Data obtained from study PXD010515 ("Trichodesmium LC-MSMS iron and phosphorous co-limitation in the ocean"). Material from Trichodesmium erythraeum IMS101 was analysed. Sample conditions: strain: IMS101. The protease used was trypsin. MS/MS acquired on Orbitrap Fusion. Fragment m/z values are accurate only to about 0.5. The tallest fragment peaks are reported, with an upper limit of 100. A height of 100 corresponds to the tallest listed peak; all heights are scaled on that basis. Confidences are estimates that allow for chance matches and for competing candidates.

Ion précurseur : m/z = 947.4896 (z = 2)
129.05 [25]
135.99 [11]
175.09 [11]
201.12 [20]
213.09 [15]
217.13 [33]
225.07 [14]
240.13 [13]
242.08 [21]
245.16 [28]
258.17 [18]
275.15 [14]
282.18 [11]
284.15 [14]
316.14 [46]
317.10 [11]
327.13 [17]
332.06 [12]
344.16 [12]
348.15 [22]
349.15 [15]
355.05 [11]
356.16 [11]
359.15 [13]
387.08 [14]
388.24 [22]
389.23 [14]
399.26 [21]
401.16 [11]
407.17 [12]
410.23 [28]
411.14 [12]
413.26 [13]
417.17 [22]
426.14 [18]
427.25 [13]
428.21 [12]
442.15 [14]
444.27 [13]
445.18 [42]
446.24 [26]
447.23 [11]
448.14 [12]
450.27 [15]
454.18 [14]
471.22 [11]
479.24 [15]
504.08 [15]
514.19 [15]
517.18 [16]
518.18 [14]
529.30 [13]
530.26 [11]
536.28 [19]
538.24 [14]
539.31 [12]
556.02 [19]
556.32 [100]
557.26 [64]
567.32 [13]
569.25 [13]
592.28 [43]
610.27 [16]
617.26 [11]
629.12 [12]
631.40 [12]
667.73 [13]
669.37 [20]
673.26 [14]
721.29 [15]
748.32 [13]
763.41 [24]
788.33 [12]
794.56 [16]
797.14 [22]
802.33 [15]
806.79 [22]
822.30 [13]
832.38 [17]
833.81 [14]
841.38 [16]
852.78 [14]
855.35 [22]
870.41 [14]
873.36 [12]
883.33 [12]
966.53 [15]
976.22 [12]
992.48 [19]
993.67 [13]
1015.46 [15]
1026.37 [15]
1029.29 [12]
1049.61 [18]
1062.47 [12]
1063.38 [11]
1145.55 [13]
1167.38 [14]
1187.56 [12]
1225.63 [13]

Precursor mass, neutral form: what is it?
Evaluating 2 × (m/z − 1.00728) gives 1892.965 Da.

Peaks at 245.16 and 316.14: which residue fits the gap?
Difference 70.98, in line with alanine (A) (residue mass 71.04).

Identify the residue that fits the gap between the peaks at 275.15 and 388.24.
Gap 113.09: leucine or isoleucine (L/I), residue mass 113.08.

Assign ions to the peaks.
- y2, 275.15
- y3, 388.24
- y5, 556.32
- y6, 669.37
- y7, 832.38
- b2, 245.16
- b3, 316.14
- b4, 445.18
- b5, 592.28
- b9, 1062.47
- b10, 1225.63
- y1-18, 129.05
- y2-17, 258.17
- b6-18, 673.26
- b7-17, 802.33
- a2, 217.13
- a4, 417.17
- y9^2 or y5-18, 538.24
- imm. Y, 135.99

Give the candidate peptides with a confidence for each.
1. PFAEFVQQDYLPALQK, probability 0.99